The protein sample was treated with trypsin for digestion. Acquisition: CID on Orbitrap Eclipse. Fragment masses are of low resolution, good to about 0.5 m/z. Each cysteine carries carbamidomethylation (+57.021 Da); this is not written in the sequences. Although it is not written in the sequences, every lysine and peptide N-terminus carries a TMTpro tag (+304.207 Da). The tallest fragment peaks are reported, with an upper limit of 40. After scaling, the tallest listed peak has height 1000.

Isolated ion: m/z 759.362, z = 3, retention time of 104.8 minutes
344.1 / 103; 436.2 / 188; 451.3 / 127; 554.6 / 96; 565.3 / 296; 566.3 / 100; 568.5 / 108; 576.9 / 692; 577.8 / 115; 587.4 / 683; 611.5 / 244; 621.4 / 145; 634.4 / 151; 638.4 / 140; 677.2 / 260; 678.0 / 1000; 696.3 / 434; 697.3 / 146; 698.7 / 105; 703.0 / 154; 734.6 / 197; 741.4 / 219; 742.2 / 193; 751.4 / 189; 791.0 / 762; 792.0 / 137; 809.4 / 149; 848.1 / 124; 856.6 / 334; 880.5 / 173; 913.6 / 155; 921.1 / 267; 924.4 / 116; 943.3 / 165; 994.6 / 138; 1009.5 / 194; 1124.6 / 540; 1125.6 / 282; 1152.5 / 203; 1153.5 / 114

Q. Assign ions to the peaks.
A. {"436.2": "y3 +FNR", "565.3": "y4 +E", "696.3": "y5 +M", "809.4": "y6 +I", "924.4": "y7 +D", "1152.5": "y9 +PM", "576.9": "y9++", "634.4": "y10++ +D", "698.7": "y11++ +E", "638.4": "b2 +FW", "751.4": "b3 +I", "880.5": "b4 +E", "1009.5": "b5 +E", "1124.6": "b6 +D", "611.5": "b7++ +P", "734.6": "b9++ +MD", "791.0": "b10++ +I", "856.6": "b11++ +M", "921.1": "b12++ +E", "994.6": "b13++ +F", "566.3": "y4 isotope", "697.3": "y5 isotope", "1125.6": "b6 isotope", "1153.5": "y9 isotope"}

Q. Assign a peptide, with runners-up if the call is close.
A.
1) FWIEEDPMDIMEFNR | very strong

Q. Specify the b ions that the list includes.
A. b2, b3, b4, b5, b6, b7, b9, b10, b11, b12 and b13.

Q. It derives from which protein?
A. ELMO domain-containing protein 1 (ELMOD1, Q8N336), residues 287 to 301.

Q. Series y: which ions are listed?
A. y3, y4, y5, y6, y7, y9, y10 and y11.